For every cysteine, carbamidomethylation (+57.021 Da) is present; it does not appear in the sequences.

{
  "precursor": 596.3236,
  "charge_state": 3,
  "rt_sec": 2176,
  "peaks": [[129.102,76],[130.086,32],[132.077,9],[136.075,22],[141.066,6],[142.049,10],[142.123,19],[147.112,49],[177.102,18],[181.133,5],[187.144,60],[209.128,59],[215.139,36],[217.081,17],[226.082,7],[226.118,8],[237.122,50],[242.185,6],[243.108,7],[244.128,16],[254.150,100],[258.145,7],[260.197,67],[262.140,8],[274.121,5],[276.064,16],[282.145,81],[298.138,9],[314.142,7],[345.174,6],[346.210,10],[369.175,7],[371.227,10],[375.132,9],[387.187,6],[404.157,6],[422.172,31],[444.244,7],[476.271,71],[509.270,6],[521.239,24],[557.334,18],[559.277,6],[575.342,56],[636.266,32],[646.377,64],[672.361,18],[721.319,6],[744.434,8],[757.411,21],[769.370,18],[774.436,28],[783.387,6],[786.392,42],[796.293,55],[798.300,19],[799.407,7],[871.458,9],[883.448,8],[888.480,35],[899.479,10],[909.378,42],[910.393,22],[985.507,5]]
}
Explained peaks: y1 = 147.112, y2 = 260.197, y4 = 476.271, y5 = 575.342, y6 = 646.377, y7 = 774.436, y8 = 888.480, b2 = 215.139, b5 = 557.334, b6 = 672.361, b7 = 786.392, b8 = 899.479, y1-H2O = 129.102, y1-NH3 = 130.086, y2-H2O = 242.185, y3-H2O = 371.227, y7-NH3 = 757.411, y8-NH3 = 871.458, b7-NH3 = 769.370, a2 = 187.144, int TD = 217.081, int NQ = 243.108, int DK = 244.128, int AVS = 258.145, int TDK = 345.174, int AVSE = 387.187, int TDKV = 444.244
Candidate sequences:
1) ITDKVDNLNQAVSEIK (0.99)
Intensity explained: 51% | Organism: Helicobacter pylori | Observed mass: 1785.949 Da | Order not shown by the fragments: I1-T2, D3-V5, S13-E14

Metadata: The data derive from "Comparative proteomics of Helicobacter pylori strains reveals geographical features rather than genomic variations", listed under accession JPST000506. Sample details: organism: Helicobacter pylori. Digest: trypsin.